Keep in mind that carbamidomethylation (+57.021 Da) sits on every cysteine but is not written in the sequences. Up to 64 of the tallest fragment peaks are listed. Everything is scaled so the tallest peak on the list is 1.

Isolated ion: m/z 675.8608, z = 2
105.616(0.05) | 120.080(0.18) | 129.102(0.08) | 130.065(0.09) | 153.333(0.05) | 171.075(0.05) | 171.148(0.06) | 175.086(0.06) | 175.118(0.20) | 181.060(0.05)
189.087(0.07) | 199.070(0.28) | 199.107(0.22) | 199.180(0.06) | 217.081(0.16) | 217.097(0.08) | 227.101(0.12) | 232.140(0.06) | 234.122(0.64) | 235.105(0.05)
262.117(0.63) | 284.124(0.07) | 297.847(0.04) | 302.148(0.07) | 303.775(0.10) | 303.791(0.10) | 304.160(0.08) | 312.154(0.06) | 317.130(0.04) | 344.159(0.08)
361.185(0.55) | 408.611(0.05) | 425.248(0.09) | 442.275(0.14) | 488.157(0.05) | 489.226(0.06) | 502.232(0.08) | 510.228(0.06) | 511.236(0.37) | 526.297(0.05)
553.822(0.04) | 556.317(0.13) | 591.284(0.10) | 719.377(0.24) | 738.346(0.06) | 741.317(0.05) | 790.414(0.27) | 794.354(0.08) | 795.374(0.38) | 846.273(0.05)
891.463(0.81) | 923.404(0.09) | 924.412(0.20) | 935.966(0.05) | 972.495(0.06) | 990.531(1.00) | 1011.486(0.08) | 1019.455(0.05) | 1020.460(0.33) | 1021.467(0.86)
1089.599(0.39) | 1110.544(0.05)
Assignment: NFVVTAYNPLGR 99%
PTMs: none
Formula: C62H95N17O17
Calculated mass: 1349.7092 Da
Error: -1.6 ppm
Cleavages seen: 9 of 11
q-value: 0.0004
Observed mass: 1349.707 Da
Residues whose order the peaks leave open: N1-F2, P9-L10
What each peak is: 175.118 y1, 232.140 y2, 442.275 y4, 556.317 y5, 719.377 y6, 790.414 y7, 891.463 y8, 990.531 y9, 1089.599 y10, 262.117 b2, 361.185 b3, 425.248 y4-NH3, 344.159 b3-NH3, 234.122 a2, 235.105 int(AY), 120.080 immonium F

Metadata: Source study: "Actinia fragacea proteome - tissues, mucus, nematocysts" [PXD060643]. The sample originates from Actinia fragacea. Proteins were digested with trypsin. Spectra from Q Exactive HF, fragmentation method HCD.